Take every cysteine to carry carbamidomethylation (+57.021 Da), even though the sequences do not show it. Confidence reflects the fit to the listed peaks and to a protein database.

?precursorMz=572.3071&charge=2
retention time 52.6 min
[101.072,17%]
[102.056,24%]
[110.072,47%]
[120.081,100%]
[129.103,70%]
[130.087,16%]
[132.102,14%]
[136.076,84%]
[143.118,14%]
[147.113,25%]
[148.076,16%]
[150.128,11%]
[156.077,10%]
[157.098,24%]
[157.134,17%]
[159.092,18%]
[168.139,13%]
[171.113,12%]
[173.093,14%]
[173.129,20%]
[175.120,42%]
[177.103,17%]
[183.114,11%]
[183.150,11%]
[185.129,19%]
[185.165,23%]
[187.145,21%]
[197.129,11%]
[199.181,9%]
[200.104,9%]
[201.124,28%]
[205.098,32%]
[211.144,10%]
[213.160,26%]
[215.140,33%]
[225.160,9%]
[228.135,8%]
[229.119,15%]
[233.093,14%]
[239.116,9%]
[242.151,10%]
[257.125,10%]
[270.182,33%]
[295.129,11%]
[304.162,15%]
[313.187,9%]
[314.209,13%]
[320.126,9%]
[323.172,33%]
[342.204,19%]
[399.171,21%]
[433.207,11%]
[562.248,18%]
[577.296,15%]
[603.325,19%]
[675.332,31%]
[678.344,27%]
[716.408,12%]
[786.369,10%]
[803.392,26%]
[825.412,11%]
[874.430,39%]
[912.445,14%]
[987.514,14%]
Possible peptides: {"GVLAQLEEER": 0.99}
PTMs: none
Calculated mass: 1142.5932 Da
Precursor mass error: +5.7 ppm
From protein: Myosin-14 (MYH14, Q7Z406)
Protein positions: 790-799
Organism: Homo sapiens
Precursor neutral mass: 1142.600 Da
Order not shown by the fragments: G1-V2
Peak identities: {"129.103": "a2", "175.120": "y1", "874.430": "y7", "270.182": "b3", "675.332": "y5", "803.392": "y6", "102.056": "imm. E", "157.098": "b2", "562.248": "y4", "101.072": "imm. Q", "304.162": "y2", "987.514": "y8", "433.207": "y3", "786.369": "y6-NH3", "313.187": "int(LAQ)"}

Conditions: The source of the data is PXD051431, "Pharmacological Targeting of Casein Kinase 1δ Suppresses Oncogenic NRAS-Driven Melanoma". The sample under study is from Homo sapiens. Recorded for this sample: strain: SK-MEL-103; material: cells; treatment: bait: FLAG-S-NRAS Q61R; extract: tandem affinity purification (anti-FLAG then S-protein). The digest was prepared with trypsin. MS instrument: Q Exactive | fragmentation: HCD.